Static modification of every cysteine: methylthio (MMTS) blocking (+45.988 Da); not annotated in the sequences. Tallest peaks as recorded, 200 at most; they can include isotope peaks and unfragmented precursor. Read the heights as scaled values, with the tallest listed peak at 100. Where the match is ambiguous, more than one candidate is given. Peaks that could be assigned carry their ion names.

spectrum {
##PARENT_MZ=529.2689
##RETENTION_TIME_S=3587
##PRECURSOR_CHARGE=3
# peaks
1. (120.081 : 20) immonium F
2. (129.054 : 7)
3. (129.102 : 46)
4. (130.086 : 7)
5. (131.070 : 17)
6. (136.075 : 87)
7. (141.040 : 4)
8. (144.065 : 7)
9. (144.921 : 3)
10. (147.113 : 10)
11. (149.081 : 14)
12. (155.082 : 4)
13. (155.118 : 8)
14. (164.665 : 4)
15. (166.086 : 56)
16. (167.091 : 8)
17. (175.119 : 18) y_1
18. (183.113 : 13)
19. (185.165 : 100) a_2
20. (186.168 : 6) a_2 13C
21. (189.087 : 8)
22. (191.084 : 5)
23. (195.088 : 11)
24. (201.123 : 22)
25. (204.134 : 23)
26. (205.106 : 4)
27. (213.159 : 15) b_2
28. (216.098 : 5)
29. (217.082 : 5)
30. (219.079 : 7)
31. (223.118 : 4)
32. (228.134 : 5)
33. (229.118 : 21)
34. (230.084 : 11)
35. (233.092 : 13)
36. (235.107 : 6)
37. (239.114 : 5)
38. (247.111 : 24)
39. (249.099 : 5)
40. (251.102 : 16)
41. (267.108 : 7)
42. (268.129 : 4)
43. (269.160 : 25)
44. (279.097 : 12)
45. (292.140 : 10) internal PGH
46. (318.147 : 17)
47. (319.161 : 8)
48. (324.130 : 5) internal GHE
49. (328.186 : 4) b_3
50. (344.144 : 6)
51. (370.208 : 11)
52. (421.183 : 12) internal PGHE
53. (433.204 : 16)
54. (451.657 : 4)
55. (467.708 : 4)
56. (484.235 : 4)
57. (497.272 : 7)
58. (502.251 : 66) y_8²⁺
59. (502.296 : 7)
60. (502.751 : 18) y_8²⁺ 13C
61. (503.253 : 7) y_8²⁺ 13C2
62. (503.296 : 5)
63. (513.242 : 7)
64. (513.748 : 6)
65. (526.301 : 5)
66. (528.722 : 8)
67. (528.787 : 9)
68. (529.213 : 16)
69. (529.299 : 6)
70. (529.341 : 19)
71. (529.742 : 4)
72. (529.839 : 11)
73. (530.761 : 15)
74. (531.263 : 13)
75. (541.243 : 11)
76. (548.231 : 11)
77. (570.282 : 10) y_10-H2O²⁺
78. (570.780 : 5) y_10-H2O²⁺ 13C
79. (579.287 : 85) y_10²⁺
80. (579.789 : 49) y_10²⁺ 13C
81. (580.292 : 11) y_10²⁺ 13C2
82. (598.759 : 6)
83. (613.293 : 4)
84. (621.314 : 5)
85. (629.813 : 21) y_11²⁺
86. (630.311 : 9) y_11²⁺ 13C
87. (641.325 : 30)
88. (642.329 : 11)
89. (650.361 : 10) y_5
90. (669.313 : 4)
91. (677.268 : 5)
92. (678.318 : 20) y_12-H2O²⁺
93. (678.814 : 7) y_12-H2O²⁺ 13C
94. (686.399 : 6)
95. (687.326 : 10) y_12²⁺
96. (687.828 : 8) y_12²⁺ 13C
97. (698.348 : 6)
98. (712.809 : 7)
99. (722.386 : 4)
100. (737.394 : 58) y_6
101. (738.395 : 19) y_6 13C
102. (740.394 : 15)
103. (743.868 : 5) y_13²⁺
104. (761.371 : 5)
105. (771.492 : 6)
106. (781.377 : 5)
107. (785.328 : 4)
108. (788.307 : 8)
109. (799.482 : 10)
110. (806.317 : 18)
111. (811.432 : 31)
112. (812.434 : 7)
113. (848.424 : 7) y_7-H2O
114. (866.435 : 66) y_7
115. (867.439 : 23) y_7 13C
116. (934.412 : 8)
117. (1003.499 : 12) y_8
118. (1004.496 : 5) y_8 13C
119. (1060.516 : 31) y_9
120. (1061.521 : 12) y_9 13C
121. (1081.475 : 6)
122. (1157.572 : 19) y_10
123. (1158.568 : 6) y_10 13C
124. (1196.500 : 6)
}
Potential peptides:
#1 VIDTPGHESFTNLR [0.99]
Calculated mass: 1584.7896 Da
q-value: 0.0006
Order not fixed by the main ion series: F10-L13

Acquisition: This sample is of Marchantia polymorpha origin. Enzyme used for proteolysis: trypsin. Spectra were acquired by HCD fragmentation; the instrument was Orbitrap Exploris 480.